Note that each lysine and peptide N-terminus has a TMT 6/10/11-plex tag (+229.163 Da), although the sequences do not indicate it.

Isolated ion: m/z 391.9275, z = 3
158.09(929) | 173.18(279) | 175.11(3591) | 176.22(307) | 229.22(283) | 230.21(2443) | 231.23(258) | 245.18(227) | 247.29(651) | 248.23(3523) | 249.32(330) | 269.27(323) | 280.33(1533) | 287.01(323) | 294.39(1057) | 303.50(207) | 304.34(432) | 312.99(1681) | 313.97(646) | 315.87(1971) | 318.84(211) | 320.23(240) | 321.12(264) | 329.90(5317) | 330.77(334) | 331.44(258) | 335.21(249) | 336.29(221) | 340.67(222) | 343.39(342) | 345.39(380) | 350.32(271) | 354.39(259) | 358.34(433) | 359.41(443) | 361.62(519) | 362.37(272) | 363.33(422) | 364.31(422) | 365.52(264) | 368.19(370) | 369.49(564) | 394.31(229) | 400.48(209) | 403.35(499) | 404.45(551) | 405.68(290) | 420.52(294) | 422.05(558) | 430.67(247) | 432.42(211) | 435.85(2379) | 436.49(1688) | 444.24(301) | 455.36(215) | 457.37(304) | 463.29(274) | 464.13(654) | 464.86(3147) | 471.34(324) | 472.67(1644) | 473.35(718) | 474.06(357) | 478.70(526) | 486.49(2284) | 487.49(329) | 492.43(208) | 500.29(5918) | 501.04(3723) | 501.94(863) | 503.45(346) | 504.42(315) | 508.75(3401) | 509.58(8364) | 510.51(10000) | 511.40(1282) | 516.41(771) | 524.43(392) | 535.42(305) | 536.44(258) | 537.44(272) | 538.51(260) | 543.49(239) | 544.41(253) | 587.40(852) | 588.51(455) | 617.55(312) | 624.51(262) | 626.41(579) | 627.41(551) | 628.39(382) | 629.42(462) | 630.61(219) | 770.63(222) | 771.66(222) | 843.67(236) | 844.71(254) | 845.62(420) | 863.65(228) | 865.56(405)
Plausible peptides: unknown
Neutral mass: 1172.761 Da

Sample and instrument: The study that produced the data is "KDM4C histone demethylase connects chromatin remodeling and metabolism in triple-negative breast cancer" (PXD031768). This sample is of Homo sapiens origin. Cleavage enzyme: trypsin. The mass spectrometer used was LTQ Orbitrap Velos, with CID as the fragmentation method. The fragment scans are low resolution (about ±0.5 m/z).